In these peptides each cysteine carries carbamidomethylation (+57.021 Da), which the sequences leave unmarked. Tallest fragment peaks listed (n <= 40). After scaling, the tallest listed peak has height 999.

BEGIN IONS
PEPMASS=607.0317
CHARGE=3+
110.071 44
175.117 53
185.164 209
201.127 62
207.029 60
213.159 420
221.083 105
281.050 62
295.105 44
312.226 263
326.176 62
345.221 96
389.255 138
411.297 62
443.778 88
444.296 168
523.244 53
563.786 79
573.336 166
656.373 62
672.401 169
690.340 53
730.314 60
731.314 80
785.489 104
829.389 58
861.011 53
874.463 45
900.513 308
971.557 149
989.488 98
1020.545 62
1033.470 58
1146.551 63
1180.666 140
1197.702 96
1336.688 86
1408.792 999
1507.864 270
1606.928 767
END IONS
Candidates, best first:
1. VIVVPNPVDLRLDTIR	very high, 99%
PTMs: none | Molecular formula: C82H143N23O23 | Theoretical neutral mass: 1818.0727 Da | Error: +0.3 ppm | Share of listed intensity explained: 59% | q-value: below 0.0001
Marked peaks:
  175.117 y_1
  389.255 y_3
  443.778 y_7^2+
  1197.702 y_10
  656.373 y_11^2+
  1408.792 y_12
  1507.864 y_13
  1606.928 y_14
  213.159 b_2
  312.226 b_3
  411.297 b_4
  1180.666 y_10-17
  185.164 a_2

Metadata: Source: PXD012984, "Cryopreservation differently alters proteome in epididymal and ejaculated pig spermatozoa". The sample under study is from Sus scrofa domesticus. Recorded for this sample: material: spermatozoa. Proteins were proteolysed with trypsin. The instrument used was TripleTOF 5600.